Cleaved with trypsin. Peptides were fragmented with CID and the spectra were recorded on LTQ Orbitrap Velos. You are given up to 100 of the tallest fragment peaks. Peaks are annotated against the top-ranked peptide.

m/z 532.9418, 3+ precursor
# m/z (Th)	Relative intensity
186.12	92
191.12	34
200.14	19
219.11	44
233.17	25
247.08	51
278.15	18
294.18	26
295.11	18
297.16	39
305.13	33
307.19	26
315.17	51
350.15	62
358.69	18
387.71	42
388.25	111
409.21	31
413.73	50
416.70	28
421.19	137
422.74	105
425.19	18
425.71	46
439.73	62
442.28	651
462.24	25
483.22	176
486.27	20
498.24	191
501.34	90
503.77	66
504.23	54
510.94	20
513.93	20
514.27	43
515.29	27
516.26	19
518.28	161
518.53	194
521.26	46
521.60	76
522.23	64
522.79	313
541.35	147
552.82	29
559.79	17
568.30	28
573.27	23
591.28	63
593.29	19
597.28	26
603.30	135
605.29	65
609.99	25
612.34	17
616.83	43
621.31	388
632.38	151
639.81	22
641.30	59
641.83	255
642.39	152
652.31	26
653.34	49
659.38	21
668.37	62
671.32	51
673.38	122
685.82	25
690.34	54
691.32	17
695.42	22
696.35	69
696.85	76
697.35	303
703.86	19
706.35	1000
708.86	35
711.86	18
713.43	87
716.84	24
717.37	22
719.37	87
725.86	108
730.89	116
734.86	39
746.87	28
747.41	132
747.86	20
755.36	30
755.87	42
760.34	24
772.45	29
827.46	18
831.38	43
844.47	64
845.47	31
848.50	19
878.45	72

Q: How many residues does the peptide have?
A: Length: 14 residues.

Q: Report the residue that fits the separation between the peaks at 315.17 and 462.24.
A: Measured gap 147.07 versus residue mass 147.07: a match to phenylalanine (F).

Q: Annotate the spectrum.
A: y4 at 388.25 | y5 +L at 501.34 | y6 +M at 632.38 | y7 +D at 747.41 | y8 +M at 878.45 | y8++ at 439.73 | y9++ +K at 503.77 | y10++ +E at 568.30 | y11++ +F at 641.83 | y12++ +Q(deam) at 706.35 | y13+++ +K at 513.93 | b2 +GK at 186.12 | b3 +Q(deam) at 315.17 | b4 +F at 462.24 | b5 +E at 591.28 | b6 +K at 719.37 | b7++ +M at 425.71 | b8++ +D at 483.22 | b10++ +ML at 605.29 | b12++ +GL at 690.34 | b13++ +A at 725.86 | y2-H2O at 200.14 | y12-H2O++ at 697.35 | b3-H2O at 297.16 | b5-H2O at 573.27 | b7-H2O++ at 416.70 | b13-H2O++ at 716.84

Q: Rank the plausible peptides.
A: {"GKQ(deam)FEKMDMLGLAK": "confident, 99%"}